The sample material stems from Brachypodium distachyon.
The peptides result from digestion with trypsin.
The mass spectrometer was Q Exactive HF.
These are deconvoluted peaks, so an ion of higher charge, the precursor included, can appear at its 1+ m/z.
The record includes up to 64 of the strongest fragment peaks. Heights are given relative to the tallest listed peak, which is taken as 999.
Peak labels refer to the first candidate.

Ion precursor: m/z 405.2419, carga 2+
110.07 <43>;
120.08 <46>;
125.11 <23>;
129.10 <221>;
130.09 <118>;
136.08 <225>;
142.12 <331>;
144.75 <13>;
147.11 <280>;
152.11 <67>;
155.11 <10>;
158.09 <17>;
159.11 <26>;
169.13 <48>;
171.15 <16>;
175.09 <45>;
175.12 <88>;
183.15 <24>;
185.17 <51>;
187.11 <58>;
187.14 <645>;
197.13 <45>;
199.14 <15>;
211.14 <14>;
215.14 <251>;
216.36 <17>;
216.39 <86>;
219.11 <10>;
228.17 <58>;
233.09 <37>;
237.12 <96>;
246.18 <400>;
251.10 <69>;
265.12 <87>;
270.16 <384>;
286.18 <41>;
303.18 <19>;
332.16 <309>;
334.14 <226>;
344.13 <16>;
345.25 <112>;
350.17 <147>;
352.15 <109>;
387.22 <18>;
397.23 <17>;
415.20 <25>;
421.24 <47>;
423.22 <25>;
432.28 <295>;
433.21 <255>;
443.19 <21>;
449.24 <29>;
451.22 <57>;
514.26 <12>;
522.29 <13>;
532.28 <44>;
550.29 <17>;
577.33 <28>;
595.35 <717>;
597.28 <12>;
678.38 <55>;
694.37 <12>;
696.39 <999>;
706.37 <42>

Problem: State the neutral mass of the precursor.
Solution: 808.469 Da, the result of (m/z minus 1.00728) times 2.

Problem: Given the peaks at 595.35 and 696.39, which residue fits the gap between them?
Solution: The step is 101.04; threonine (T) has residue mass 101.05 and matches it.

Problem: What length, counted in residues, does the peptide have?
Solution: Length: 7 residues.

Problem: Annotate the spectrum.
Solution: 147.11 [y1 +K]; 246.18 [y2 +V]; 345.25 [y3 +V]; 432.28 [y4 +S]; 595.35 [y5 +Y]; 696.39 [y6 +T]; 215.14 [b2 +IT]; 129.10 [y1-H2O]; 130.09 [y1-NH3]; 228.17 [y2-H2O]; 577.33 [y5-H2O]; 678.38 [y6-H2O]; 197.13 [b2-H2O]; 187.14 [a2]; 159.11 [internal SV-CO]; 171.15 [internal VV-CO]; 187.11 [internal SV]; 199.14 [internal VV]; 233.09 [internal YS-H2O]; 237.12 [internal TY-CO]; 251.10 [internal YS]; 265.12 [internal TY]; 286.18 [internal SVV]; 332.16 [internal YSV-H2O]; 334.14 [internal TYS-H2O]; 350.17 [internal YSV]; 352.15 [internal TYS]; 449.24 [internal YSVV]; 451.22 [internal TYSV]; 136.08 [immonium Y]

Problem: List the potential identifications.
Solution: ITYSVVK
Match confidence: very high, 99%

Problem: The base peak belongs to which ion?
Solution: The signal at m/z 696.39 corresponds to y6, namely the last 6 residues (TYSVVK), charge 1+.

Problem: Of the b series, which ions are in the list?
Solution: b2.

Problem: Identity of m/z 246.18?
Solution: Identity of m/z 246.18: y2 - the last 2 residues (VK), charge 1+.

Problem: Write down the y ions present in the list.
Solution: y1, y2, y3, y4, y5 and y6.